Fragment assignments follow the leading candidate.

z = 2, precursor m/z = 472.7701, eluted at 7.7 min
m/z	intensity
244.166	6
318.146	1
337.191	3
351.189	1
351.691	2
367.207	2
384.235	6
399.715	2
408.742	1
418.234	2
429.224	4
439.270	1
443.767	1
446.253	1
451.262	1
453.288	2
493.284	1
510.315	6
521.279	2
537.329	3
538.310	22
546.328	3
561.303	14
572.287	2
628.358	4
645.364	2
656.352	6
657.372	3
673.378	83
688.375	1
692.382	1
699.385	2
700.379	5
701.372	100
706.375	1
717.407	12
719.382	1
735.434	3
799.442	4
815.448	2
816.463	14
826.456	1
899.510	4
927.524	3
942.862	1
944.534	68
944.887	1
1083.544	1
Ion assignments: 244.166 = y(2); 318.146 = internal PGY; 351.189 = b(6)^2; 367.207 = b(3)-17; 384.235 = b(3); 399.715 = b(7)^2; 408.742 = y(7)^2; 510.315 = a(5); 521.279 = b(5)-17; 538.310 = b(5); 561.303 = y(5); 673.378 = a(6); 700.379 = y(6)-17; 701.372 = b(6); 717.407 = y(6); 799.442 = y(7)-17; 816.463 = y(7); 944.534 = prec
Peptide matches:
1. (+57.02)-AVRPGYPK (confidence 0.85)
Mods: carbamidomethylation on the N-terminus; Error: +1.8 ppm; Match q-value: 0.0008; Source protein: Vitronectin (VTN, P04004); Precursor neutral mass: 943.526 Da; Stretches of unproven order: P4-G5

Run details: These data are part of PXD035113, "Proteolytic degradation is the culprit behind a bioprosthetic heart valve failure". Material from Homo sapiens was analysed. Leaflet tissue homogenised in T-PER with protease inhibitors, acetone precipitation, urea, DTT/iodoacetamide, trypsin digestion, C18 ZipTip desalting; nanoUHPLC C18 (Bruker Fifteen column), timsTOF Pro DDA-PASEF, positive mode. Peptides were generated by digestion with trypsin.